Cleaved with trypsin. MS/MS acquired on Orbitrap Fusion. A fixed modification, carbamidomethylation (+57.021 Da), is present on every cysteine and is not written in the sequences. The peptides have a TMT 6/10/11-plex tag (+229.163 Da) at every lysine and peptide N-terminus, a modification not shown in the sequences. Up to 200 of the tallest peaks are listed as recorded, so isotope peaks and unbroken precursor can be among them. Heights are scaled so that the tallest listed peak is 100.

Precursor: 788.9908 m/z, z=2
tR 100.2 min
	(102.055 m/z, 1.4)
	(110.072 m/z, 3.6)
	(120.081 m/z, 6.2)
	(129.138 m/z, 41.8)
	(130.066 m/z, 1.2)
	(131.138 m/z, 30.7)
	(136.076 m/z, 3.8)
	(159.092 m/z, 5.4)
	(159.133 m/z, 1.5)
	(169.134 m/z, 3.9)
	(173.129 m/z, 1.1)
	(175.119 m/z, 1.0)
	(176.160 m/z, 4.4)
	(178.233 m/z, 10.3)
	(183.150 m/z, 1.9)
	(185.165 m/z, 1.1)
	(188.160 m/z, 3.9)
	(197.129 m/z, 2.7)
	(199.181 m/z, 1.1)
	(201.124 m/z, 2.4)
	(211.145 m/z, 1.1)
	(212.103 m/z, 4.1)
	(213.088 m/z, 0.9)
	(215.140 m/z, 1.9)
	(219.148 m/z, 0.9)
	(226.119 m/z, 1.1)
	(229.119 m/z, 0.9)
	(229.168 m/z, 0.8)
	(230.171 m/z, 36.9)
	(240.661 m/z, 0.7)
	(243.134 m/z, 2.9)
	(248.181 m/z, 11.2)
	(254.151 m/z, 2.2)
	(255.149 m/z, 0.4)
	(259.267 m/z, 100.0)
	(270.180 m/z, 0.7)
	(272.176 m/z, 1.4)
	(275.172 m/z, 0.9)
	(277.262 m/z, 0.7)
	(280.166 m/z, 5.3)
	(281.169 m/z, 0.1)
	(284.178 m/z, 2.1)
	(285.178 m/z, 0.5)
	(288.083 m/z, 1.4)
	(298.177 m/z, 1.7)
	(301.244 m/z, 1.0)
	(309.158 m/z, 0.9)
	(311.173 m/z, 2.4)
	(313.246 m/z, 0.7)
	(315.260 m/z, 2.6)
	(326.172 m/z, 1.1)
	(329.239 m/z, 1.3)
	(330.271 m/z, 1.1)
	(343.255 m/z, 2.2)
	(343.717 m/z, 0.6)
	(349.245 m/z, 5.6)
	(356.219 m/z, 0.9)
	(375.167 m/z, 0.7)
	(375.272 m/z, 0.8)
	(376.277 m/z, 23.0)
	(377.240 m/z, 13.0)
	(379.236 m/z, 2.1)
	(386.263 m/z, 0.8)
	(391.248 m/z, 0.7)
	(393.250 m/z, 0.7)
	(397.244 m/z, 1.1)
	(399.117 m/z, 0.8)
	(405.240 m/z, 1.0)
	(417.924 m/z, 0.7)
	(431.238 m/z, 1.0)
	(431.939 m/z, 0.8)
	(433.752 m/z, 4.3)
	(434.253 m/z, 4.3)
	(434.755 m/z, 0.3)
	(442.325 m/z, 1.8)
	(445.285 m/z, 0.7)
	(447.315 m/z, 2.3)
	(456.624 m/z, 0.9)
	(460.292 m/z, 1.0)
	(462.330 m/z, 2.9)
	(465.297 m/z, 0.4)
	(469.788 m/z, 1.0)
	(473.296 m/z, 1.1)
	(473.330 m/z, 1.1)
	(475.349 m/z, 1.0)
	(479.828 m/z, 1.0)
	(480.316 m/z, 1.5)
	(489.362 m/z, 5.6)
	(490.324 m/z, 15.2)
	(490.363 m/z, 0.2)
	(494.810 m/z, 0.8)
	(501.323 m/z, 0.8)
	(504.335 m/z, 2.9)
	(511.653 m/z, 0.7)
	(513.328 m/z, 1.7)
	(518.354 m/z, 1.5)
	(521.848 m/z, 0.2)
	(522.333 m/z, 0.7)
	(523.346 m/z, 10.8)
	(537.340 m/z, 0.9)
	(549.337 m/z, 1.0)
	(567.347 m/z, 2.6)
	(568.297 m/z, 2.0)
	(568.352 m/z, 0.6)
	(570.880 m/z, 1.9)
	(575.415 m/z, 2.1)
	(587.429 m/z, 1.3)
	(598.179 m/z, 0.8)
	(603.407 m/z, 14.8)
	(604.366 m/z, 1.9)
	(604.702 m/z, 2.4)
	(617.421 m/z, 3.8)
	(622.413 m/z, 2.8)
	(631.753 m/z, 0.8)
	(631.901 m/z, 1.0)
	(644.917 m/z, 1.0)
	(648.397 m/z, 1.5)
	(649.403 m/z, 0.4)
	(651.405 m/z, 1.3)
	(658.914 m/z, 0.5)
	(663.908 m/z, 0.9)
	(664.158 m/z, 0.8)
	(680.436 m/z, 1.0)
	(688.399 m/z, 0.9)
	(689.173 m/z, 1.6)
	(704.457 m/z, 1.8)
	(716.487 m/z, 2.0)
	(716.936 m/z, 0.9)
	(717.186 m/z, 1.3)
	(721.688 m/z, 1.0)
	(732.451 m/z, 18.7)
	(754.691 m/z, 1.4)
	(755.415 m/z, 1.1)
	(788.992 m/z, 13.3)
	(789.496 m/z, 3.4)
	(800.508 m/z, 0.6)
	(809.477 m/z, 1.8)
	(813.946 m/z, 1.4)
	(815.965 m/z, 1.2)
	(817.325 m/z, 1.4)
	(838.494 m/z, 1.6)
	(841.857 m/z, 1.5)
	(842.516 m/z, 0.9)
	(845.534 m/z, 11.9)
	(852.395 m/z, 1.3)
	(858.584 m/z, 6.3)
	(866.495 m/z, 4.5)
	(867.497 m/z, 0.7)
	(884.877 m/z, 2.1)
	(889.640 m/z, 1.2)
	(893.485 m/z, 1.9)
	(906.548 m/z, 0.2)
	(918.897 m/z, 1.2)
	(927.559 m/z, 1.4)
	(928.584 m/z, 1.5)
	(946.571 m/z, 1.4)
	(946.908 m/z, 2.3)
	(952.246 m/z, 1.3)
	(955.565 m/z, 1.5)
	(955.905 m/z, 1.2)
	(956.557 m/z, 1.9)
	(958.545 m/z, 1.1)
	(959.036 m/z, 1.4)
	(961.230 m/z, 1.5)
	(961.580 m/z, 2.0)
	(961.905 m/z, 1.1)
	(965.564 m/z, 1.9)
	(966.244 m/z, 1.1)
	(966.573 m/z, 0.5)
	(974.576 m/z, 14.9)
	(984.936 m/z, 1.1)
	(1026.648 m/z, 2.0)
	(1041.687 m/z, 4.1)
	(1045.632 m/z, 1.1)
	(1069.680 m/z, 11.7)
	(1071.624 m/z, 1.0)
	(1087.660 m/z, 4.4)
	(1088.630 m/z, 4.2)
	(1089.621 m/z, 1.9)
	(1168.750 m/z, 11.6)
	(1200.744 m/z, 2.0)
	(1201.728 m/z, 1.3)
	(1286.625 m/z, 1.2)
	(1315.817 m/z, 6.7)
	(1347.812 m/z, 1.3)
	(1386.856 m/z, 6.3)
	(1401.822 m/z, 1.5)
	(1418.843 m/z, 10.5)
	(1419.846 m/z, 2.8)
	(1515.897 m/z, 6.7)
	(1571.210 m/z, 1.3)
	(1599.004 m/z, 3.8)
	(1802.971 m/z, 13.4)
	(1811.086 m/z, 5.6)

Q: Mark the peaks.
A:
m/z 376.277: y1 +K
m/z 489.362: y2 +L
m/z 1087.660: y7
m/z 1200.744: y8 +L
m/z 377.240: b1 +F
m/z 490.324: b2 +L
m/z 603.407: b3 +I
m/z 732.451: b4 +E
m/z 845.534: b5 +L
m/z 974.576: b6 +E
m/z 1088.630: b7 +N
m/z 349.245: a1
m/z 462.330: a2
m/z 575.415: a3
m/z 704.457: a4
m/z 788.992: precursor 2+
m/z 356.219: LIE internal
m/z 102.055: imm. E
m/z 120.081: imm. F
m/z 230.171: intact tag
m/z 129.138: tag reporter
m/z 131.138: tag reporter
m/z 490.363: y2 isotope
m/z 789.496: precursor 2+ isotope

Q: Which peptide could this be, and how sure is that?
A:
  FLIELENLK	0.99